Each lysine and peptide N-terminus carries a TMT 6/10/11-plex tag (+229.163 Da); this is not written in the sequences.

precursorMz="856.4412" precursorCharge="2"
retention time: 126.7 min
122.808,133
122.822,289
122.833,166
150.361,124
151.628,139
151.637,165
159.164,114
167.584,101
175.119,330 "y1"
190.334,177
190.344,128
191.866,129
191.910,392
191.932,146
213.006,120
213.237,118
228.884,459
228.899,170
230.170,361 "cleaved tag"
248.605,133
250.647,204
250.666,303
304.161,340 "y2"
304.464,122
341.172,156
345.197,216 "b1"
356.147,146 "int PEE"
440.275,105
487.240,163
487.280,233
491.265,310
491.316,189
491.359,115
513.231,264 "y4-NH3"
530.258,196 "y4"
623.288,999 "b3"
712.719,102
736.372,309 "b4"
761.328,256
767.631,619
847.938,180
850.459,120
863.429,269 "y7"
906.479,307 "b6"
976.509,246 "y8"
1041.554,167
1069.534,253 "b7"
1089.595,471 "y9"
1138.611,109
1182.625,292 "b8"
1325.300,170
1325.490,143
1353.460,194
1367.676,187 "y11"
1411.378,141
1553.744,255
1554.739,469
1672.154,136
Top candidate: DYDIIGYLPEER
Est. probability: 99%
Modified residues: only the fixed ones
Formula: C75[13C]4H119N16[15N]O25
Theoretical neutral mass: 1710.8668 Da
Matched intensity: 39%
Bonds covered: 9 of 11

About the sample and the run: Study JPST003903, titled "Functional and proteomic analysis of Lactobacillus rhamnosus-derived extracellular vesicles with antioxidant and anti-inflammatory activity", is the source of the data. Taxon: Lacticaseibacillus rhamnosus. Recorded for this sample: strain: BS-Pro-8 (KCTC 15876BP); material: bacterial vesicles (extracellular vesicles and cell-derived vesicles, pooled); method: TMT 6-plex, nano-LC C18, Orbitrap Exploris 480; tmt channels: extracellular vesicles and cell-derived vesicles. Digestion protease: trypsin. Fragmentation = HCD.